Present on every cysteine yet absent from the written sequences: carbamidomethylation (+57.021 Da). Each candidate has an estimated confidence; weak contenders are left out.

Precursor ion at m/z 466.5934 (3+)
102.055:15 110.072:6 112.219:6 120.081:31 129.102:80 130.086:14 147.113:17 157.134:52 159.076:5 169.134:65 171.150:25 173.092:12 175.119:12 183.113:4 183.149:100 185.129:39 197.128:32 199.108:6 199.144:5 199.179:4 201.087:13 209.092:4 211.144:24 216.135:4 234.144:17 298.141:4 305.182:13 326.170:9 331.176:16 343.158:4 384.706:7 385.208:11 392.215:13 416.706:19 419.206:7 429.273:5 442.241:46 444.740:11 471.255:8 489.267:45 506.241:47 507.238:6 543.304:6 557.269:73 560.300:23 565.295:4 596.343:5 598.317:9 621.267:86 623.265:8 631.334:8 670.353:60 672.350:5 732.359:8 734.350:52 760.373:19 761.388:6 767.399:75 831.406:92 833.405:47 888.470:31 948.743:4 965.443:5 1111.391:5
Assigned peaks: 147.113 -> y1 +K, 234.144 -> y2 +S, 305.182 -> y3 +A, 392.215 -> y4 +S, 489.267 -> y5 +P, 560.300 -> y6 +A, 631.334 -> y7 +A, 760.373 -> y8 +E, 888.470 -> y9 +K, 444.740 -> y9 2+, 185.129 -> b2 +LA, 129.102 -> y1-H2O, 130.086 -> y1-NH3, 216.135 -> y2-H2O, 471.255 -> y5-H2O, 598.317 -> y12-H2O 2+, 157.134 -> a2, 298.141 -> AEP internal, 326.170 -> EPV internal, 343.158 -> PSAS internal, 596.343 -> PVKEAA internal, 102.055 -> imm(E)
Proposed peptides:
1) LAEPVKEAAPSASK | confident
Calculated monoisotopic mass: 1396.7562 Da | Precursor mass error: +1.6 ppm | Share of listed intensity explained: 29% | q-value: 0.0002 | Source protein: Chemotaxis protein CheA (cheA, S5ZLZ8)
Probably co-isolated: VPLDSPM[+15.9949]R [z=2] - 175.119 -> y1, 197.128 -> b2, 419.206 -> y3, 506.241 -> y4, 621.267 -> y5, 734.350 -> y6, 831.406 -> y7

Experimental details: Sample details: organism: Treponema pedis; material: cell pellet. Proteins were cut into peptides with trypsin. The instrument used was Q Exactive.